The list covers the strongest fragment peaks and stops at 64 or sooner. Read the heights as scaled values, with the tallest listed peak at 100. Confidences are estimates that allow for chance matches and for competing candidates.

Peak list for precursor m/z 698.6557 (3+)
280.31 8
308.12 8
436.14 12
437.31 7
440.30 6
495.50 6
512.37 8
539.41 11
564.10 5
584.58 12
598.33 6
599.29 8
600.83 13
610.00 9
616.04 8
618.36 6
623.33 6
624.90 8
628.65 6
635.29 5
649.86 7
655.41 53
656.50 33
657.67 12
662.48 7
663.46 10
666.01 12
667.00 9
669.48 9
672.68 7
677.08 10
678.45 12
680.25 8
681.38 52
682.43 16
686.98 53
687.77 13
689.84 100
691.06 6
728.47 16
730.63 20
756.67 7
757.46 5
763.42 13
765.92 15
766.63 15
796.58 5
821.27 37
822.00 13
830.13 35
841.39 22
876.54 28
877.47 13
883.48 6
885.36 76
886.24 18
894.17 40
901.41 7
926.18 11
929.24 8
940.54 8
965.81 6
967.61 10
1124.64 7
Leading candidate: C(cam)FQQATEHSELTC(cam)LLEK
Confidence in the match: very high
Modified residues: carbamidomethylation on C1 and carbamidomethylation on C13 | Molecular formula: C88H140N24O31S2 | Theoretical neutral mass: 2092.9558 Da | Precursor mass error: -5.0 ppm | Matched intensity: 24% | Cleavages seen: 9 of 16 | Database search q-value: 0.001 | Protein match: Nesprin-2 (Syne2, Q6ZWQ0) | Location: 2608-2624 | Stretches of unproven order: E7-E10, C13-K17
Peak annotations: y5 (662.48) | y6 (763.42) | y7 (876.54) | y11(2+) (680.25) | y12(2+) (730.63) | y13(2+) (765.92) | y14(2+) (830.13) | y15(2+) (894.17) | y16(2+) (967.61) | b2 (308.12) | b3 (436.14) | b4 (564.10) | b5 (635.29) | b10(2+) (610.00) | b5-NH3 (618.36) | b10-H2O(2+) (600.83) | y7+i (877.47)

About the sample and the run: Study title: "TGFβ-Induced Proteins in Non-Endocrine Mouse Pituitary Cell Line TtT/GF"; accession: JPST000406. The sample was sourced from Mus musculus. TtT/GF cells SILAC-labelled (light Arg/Lys vs 13C6 Arg/Lys); vehicle (light) mixed with TGFβ or SB431542 (heavy) samples; proteins fractionated into about 24 fractions; LC-MS/MS on LTQ Orbitrap. Sample conditions: strain: TtT/GF; material: cultured cells; silac mix: vehicle (light) and TGFβ (heavy); fraction: fraction 5. The proteins underwent trypsin digestion. Source instrument: LTQ Orbitrap. Low-resolution MS/MS; allow 0.5 m/z on fragment masses.